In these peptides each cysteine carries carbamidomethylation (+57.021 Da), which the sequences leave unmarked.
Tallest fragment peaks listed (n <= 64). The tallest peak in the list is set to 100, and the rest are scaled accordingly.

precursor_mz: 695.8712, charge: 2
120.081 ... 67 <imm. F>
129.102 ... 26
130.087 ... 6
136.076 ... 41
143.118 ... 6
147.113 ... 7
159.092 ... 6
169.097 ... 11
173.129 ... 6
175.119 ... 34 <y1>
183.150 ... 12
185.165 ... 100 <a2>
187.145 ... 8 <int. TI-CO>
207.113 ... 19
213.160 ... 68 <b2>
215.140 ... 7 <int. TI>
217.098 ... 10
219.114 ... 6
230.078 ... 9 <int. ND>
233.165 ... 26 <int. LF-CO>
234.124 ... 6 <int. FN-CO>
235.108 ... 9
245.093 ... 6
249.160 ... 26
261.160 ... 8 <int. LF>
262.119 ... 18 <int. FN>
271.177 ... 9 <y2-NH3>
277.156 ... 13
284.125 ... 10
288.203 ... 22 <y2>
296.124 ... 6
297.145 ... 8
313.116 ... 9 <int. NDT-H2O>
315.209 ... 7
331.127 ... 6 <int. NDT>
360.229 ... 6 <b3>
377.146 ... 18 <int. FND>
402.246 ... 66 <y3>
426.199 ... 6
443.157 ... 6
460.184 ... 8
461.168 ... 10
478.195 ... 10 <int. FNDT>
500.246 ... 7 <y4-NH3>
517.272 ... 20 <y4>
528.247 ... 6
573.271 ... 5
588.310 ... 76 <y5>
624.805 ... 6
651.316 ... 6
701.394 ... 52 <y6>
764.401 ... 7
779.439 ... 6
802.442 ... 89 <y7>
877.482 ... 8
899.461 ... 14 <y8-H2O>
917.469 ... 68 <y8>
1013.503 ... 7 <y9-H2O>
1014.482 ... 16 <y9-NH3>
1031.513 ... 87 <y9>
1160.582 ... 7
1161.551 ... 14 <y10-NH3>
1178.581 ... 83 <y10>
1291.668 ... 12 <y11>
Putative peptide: VLFNDTIADNIR
Match confidence: 99%
Next best: -
Modified residues: none
Chemical formula: C61H99N17O20
Calculated monoisotopic mass: 1389.7252 Da
Intensity explained: 77%
Cleavages seen: 11 of 11
Protein: ATP-binding cassette sub-family B member 6 (ABCB6, Q9NP58)
Protein positions: 674-685
Species: Homo sapiens
Measured neutral mass: 1389.728 Da
Order taken from the database: none

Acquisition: The biological material was derived from Homo sapiens. Fragmentation was carried out by HCD.